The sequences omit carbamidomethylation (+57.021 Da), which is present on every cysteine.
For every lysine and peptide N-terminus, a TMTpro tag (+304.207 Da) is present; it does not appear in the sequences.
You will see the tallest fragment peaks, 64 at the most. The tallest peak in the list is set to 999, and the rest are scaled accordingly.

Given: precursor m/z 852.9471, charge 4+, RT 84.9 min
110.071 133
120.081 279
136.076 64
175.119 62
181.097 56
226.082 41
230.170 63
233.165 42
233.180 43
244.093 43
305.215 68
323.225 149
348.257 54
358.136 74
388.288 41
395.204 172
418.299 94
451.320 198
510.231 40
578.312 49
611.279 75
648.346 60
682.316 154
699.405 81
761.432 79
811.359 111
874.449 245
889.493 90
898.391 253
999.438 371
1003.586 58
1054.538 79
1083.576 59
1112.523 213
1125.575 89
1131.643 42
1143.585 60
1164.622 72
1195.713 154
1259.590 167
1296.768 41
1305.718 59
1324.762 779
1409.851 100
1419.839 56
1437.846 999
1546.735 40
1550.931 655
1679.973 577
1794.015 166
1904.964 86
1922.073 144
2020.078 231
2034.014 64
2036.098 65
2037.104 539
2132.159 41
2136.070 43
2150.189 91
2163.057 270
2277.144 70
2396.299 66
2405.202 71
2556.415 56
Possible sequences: {"KLSEEEILENQDLFLTSEATDYGR": "confident, 99%"}
Calculated monoisotopic mass: 3407.7593 Da | Precursor mass error: -0.0 ppm | Share of listed intensity explained: 71% | Cleavages seen: 18 of 23 | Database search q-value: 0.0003 | Source protein: Reticulocalbin-2 (Rcn2, Q62703)
Peak identities: 1437.846: b(7), 1324.762: b(6), 1550.931: b(8), 1679.973: b(9), 2037.104: b(12), 999.438: y(9), 120.081: imm F, 898.391: y(8), 2020.078: b(12)-17, 1112.523: y(10), 395.204: y(3), 1259.590: y(11), 1794.015: b(10), 1195.713: b(5), 682.316: y(6), 1922.073: b(11), 811.359: y(7), 1409.851: a(7), 2150.189: b(13), 611.279: y(5), 358.136: int NQD, 305.215: tag ion, 136.076: imm Y, 175.119: y(1), 1419.839: b(7)-18, 244.093: int EN, 1296.768: a(6), 2132.159: b(13)-18, 226.082: int EN-18, 510.231: y(4)

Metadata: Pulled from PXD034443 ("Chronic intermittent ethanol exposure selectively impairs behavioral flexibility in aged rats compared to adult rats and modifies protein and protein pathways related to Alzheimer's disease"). Species sampled: Rattus norvegicus. The digest was prepared with trypsin. Acquisition instrument: Q Exactive HF.